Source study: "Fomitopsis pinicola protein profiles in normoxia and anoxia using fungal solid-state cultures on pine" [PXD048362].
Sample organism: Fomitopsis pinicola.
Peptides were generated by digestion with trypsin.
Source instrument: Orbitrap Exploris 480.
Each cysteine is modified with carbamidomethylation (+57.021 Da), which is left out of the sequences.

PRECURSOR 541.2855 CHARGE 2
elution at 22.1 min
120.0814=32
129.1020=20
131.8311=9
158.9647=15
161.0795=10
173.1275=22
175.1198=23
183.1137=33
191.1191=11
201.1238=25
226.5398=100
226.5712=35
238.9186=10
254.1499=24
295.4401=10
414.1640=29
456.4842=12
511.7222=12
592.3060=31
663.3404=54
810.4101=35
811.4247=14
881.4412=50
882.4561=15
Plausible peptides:
#1 VTAFASTGTAR (confidence 0.99)
Modifications: none | Error: +0.1 ppm | Explained intensity: 52% | Cleavages seen: 5 of 10 | Protein match: Cupin type-1 domain-containing protein (FOMPIDRAFT_92334, S8DXU1) | Measured neutral mass: 1080.556 Da | Residues the ladder does not order: V1-T2, S6-A10
Peak identities:
* 120.0814 = imm(F)
* 173.1275 = a2
* 175.1198 = y1
* 183.1137 = b2-H2O
* 201.1238 = b2
* 254.1499 = b3-H2O
* 592.3060 = y6
* 663.3404 = y7
* 810.4101 = y8
* 881.4412 = y9